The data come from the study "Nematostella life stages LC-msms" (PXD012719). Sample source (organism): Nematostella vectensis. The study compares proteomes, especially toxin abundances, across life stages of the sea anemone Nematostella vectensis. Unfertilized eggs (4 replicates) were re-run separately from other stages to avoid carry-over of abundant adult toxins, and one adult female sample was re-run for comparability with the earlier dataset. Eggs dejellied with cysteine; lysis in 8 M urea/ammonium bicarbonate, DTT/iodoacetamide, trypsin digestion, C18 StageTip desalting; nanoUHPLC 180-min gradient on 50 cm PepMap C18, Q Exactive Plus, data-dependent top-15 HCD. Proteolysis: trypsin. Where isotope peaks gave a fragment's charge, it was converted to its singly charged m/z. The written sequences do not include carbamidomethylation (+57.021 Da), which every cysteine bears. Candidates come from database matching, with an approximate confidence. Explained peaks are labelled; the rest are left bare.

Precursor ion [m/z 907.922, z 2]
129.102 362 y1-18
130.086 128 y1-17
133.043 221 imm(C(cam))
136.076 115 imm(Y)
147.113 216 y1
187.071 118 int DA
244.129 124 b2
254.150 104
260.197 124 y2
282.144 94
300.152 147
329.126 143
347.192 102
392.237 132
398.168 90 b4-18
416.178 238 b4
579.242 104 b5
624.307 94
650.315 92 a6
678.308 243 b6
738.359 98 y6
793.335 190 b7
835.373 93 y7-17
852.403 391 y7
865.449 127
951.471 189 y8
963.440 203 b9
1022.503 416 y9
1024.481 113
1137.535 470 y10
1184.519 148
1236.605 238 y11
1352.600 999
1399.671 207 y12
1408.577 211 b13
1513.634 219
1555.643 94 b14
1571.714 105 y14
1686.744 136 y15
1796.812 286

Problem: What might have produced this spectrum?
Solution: KDGDYVDAVNCNGFIK 99%

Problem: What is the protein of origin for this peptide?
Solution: Chitin-binding type-2 domain-containing protein (NEMVEDRAFT_v1g180912, A7RQV4), residues 458 to 473.

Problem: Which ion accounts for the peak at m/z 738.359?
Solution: The signal at m/z 738.359 corresponds to y6, namely the last 6 residues (CNGFIK), charge 1+.

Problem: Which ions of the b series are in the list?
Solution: b2, b4, b5, b6, b7, b9, b13 and b14.

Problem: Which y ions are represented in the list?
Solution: y1, y2, y6, y7, y8, y9, y10, y11, y12, y14 and y15.